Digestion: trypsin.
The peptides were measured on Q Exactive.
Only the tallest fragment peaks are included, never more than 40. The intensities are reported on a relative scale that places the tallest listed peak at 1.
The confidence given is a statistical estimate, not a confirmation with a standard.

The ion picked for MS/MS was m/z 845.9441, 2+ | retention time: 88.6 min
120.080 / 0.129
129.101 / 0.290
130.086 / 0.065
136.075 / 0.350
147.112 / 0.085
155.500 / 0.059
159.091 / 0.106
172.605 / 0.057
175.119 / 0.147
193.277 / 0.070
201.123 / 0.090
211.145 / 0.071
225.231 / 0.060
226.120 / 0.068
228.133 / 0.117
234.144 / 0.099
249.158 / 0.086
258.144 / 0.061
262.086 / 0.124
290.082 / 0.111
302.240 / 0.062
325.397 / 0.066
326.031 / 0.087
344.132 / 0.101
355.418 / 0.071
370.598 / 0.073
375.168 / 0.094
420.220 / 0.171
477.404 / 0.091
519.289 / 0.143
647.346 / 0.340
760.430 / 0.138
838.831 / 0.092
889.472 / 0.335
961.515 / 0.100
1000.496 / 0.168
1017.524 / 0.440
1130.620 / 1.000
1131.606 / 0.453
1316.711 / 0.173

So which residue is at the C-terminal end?
R = arginine.

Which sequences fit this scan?
* LGGM(+15.99)SVLQEIQVSGTR (99%)

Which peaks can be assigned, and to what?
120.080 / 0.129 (unknown)
129.101 / 0.290 (unknown)
130.086 / 0.065 (unknown)
136.075 / 0.350 (unknown)
147.112 / 0.085 (unknown)
155.500 / 0.059 (unknown)
159.091 / 0.106 (unknown)
172.605 / 0.057 (unknown)
175.119 / 0.147 (y1)
193.277 / 0.070 (unknown)
201.123 / 0.090 (unknown)
211.145 / 0.071 (unknown)
225.231 / 0.060 (unknown)
226.120 / 0.068 (unknown)
228.133 / 0.117 (b3)
234.144 / 0.099 (unknown)
249.158 / 0.086 (unknown)
258.144 / 0.061 (unknown)
262.086 / 0.124 (internal-GGM(+15.99))
290.082 / 0.111 (unknown)
302.240 / 0.062 (unknown)
325.397 / 0.066 (unknown)
326.031 / 0.087 (unknown)
344.132 / 0.101 (unknown)
355.418 / 0.071 (unknown)
370.598 / 0.073 (unknown)
375.168 / 0.094 (b4)
420.220 / 0.171 (y4)
477.404 / 0.091 (unknown)
519.289 / 0.143 (y5)
647.346 / 0.340 (y6)
760.430 / 0.138 (y7)
838.831 / 0.092 (unknown)
889.472 / 0.335 (y8)
961.515 / 0.100 (unknown)
1000.496 / 0.168 (y9-NH3)
1017.524 / 0.440 (y9)
1130.620 / 1.000 (y10)
1131.606 / 0.453 (unknown)
1316.711 / 0.173 (y12)